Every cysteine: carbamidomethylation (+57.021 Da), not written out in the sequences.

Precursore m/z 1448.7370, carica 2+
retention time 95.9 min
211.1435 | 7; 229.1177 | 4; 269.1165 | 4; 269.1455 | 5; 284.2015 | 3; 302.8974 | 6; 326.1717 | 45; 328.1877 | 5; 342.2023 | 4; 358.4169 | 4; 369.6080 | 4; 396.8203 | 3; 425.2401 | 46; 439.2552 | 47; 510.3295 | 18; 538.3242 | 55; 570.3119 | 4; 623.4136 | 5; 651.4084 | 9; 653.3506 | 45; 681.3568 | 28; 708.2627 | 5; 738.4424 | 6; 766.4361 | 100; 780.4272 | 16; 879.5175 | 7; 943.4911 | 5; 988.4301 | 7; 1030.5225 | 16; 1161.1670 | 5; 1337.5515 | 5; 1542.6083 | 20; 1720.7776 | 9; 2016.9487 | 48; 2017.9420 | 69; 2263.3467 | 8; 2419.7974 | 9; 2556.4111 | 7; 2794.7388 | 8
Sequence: LPVEVIDIPSIMSDELDSYVGSTFAAK
Estimated confidence: probable, 90%
Could also be: -
Modifications: none; Formula: C130H206N28O44S; Calculated monoisotopic mass: 2895.4463 Da; Precursor error: +4.5 ppm; Intensity explained: 78%; Bonds covered: 11 of 26; Source protein: Peptide chain release factor 3 (prfC, A0A0B7GX67); Observed mass: 2895.459 Da; Residues the ladder does not order: L1-P2, V3-E4, P9-I11, M12-D17, G21-K27
Matched peaks: {"b7": 766.4361, "y19": 2017.9420, "b5": 538.3242, "b4": 439.2552, "int PVEV": 425.2401, "int PVEVID": 653.3506, "int PVE": 326.1717, "y7": 681.3568, "a5": 510.3295, "y10": 1030.5225, "y8": 780.4272, "b6": 651.4084, "y16": 1720.7776, "b2": 211.1435, "b8": 879.5175, "a7": 738.4424, "a6": 623.4136, "int VEV": 328.1877, "y9": 943.4911, "int EVI": 342.2023, "int VE": 229.1177}

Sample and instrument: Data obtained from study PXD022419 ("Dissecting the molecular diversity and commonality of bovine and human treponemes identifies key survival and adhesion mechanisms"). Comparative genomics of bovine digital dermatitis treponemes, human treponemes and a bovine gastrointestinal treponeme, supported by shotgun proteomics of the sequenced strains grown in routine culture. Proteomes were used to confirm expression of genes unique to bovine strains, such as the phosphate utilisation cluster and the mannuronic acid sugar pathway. The sample: organism: Treponema phagedenis; material: cell pellet. Digestion protease: trypsin. These spectra were measured on Q Exactive.